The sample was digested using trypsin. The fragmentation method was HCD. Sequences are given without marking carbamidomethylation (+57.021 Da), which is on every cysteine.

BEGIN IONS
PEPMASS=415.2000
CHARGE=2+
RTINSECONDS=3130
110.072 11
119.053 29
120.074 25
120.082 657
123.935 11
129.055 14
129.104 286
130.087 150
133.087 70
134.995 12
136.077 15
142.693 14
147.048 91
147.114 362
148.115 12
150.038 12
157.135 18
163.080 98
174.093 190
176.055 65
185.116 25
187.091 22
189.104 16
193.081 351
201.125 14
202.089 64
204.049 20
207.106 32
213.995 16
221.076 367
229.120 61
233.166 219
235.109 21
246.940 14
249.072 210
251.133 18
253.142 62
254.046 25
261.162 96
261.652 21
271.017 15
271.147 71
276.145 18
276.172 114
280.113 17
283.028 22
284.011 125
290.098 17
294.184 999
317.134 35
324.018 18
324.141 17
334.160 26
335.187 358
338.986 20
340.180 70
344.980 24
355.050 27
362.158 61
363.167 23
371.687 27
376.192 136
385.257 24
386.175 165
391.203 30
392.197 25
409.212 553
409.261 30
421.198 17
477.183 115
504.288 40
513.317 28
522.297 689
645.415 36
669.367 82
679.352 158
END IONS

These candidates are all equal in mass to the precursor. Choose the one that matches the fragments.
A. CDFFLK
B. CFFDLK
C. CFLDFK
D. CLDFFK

C, that is, CFLDFK. The b and y ions that match come to 3 for A, 5 for B, 8 for C and 4 for D.

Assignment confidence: confident
What each peak is: 120.082 is imm. F, 129.104 is y1-H2O, 130.087 is y1-NH3, 147.114 is y1, 201.125 is LD-CO internal, 229.120 is LD internal, 233.166 is FL-CO internal, 261.162 is FL internal, 261.652 is y4^2+, 276.172 is y2-H2O, 280.113 is a2, 290.098 is b2-H2O, 294.184 is y2, 335.187 is y5^2+, 376.192 is FLD internal, 391.203 is y3-H2O, 409.212 is y3, 421.198 is b3, 504.288 is y4-H2O, 522.297 is y4, 669.367 is y5